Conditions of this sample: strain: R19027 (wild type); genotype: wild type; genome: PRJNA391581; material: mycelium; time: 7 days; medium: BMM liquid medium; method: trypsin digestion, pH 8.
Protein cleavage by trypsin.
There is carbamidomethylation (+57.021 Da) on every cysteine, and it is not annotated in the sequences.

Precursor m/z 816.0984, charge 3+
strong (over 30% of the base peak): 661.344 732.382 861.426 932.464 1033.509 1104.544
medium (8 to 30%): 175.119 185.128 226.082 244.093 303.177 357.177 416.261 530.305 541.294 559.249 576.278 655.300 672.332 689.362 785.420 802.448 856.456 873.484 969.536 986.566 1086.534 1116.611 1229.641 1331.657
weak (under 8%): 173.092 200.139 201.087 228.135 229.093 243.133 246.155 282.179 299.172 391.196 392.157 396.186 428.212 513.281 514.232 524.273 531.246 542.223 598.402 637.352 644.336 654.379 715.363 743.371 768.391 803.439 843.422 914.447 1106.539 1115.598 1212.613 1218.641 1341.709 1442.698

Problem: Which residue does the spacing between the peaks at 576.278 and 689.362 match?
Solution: The peaks are 113.084 apart, matching leucine or isoleucine (L/I) with residue mass 113.084.

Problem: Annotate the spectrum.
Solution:
  173.092 int. AT
  175.119 y1
  185.128 b2
  200.139 int. NI-CO
  201.087 int. AE
  226.082 int. EN-H2O
  228.135 int. NI
  229.093 int. NN
  243.133 int. IE
  244.093 int. EN
  246.155 y2
  299.172 b3
  303.177 y3
  357.177 int. IEN
  391.196 int. NYL
  392.157 int. NNY
  396.186 b4-NH3
  416.261 y4
  428.212 int. AIEN
  513.281 y5-NH3
  530.305 y5
  559.249 b5-NH3
  576.278 b5
  661.344 y6
  672.332 b6-NH3
  689.362 b6
  715.363 y7-NH3
  732.382 y7
  785.420 b7-NH3
  802.448 b7
  843.422 y8-H2O
  856.456 b8-NH3
  861.426 y8
  873.484 b8
  914.447 y9-H2O
  932.464 y9
  969.536 b9-NH3
  986.566 b9
  1033.509 y10
  1086.534 y11-H2O
  1104.544 y11
  1115.598 b10
  1116.611 b10 isotope
  1212.613 b11-NH3
  1229.641 b11
  1331.657 y13
  1442.698 y14-H2O

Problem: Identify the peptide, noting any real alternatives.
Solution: LANNYLLAIENIATAEAMNLGAR (confident)

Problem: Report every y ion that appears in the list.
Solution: y1, y2, y3, y4, y5, y6, y7, y8, y9, y10, y11 and y13.

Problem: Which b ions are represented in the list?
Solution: b2, b3, b5, b6, b7, b8, b9, b10 and b11.

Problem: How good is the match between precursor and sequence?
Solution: Against the calculated m/z of 816.0968, the error is +2.0 ppm.

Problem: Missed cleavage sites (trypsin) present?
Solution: No missed cleavages.